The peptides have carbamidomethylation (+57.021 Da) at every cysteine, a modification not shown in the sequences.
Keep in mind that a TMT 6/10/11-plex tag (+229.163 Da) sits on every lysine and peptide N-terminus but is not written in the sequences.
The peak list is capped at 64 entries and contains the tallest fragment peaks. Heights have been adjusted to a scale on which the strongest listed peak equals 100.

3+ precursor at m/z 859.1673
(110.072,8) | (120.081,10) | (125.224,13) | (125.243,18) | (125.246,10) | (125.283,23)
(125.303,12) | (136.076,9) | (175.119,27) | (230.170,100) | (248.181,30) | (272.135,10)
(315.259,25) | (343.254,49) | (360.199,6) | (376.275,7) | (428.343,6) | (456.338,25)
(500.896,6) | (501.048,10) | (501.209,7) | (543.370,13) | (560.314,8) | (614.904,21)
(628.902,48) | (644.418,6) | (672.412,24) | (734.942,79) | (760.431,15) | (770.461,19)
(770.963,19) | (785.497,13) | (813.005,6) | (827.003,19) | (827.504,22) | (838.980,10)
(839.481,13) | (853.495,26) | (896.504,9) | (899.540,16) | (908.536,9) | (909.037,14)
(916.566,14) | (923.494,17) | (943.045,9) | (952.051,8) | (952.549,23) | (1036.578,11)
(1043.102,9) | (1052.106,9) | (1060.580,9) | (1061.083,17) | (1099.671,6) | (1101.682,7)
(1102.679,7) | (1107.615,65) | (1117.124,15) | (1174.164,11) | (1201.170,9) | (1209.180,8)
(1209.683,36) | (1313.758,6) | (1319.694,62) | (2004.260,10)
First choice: LLSELNKPDALYSLSLANR
Match confidence: 99%
Mods: only the fixed ones | Theoretical neutral mass: 2574.4787 Da | Precursor mass error: +0.5 ppm | Intensity explained: 74% | Bonds covered: 16 of 18 | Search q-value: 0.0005
Annotated peaks:
136.076  immonium Y
175.119  y1
230.170  tag ion
272.135  y2-NH3
315.259  a1
343.254  b1
360.199  y3
428.343  a2
456.338  b2
543.370  b3
560.314  y5
628.902  b7++
644.418  a4
672.412  b4
734.942  b9++
760.431  y7
770.461  b10++
770.963  b10++ isotope
785.497  b5
827.003  b11++
827.504  b11++ isotope
838.980  y13++
839.481  y13++ isotope
853.495  precursor-NH3+++
899.540  b6
908.536  b12++
909.037  b12++ isotope
923.494  y8
943.045  b13-H2O++
952.051  b13++
952.549  y15++
1036.578  y9
1043.102  b15-H2O++
1052.106  b15++
1060.580  y17++
1061.083  y17++ isotope
1107.615  y10
1117.124  y18++
1319.694  y12

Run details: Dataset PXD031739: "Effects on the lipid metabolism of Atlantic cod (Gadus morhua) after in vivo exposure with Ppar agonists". Origin (species): Gadus morhua. Sample details: material: liver. Proteins were subjected to digestion with trypsin. The instrument in this experiment was Q Exactive; ions were fragmented by HCD.